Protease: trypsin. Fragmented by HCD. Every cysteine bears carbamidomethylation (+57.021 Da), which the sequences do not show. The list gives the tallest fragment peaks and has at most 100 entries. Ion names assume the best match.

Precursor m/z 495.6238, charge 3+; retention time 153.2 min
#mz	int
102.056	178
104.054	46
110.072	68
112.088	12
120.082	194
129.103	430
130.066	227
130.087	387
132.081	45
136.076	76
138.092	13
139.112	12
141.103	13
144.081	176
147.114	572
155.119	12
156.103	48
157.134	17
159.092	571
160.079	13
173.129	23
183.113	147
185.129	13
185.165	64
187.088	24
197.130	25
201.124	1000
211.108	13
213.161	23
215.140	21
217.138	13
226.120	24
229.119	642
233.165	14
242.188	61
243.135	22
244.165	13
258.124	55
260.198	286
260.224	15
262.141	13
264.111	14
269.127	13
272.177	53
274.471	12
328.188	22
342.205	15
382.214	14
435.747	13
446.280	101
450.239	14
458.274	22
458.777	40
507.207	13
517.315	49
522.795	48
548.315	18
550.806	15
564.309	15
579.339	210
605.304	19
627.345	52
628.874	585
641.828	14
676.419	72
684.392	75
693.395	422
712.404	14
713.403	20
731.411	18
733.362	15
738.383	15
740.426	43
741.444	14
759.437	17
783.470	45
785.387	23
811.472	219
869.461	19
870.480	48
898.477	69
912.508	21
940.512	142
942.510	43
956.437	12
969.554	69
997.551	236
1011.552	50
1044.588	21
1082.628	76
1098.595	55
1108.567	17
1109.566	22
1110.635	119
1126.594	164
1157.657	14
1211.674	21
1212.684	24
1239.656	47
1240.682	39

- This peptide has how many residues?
  The peptide is 12 residues long.

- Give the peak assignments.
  {"Imm-E": 102.056, "Imm-R-NH3": 112.088, "y1-H2O": 129.103, "y1-NH3": 130.087, "y1": 147.114, "int LA-CO": 157.134, "Imm-W": 159.092, "int LA": 185.129, "int VL-CO": 185.165, "a2": 201.124, "b2-H2O": 211.108, "int VL": 213.161, "int LE-CO": 215.140, "b2": 229.119, "y2-H2O": 242.188, "int LE": 243.135, "int AW": 258.124, "y2": 260.198, "b3": 328.188, "int EVL": 342.205, "y3": 446.280, "y7++": 458.274, "y4": 517.315, "y8++": 522.795, "y9++": 579.339, "y10++": 628.874, "y11-H2O++": 684.392, "y11++": 693.395, "y6": 759.437, "y8": 1044.588}

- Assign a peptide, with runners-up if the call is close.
  VEVLERELAWLK
Chance of being right: 99%

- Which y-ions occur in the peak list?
  y1, y2, y3, y4, y6, y7, y8, y9, y10 and y11.

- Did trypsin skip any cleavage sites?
  1, namely after R6.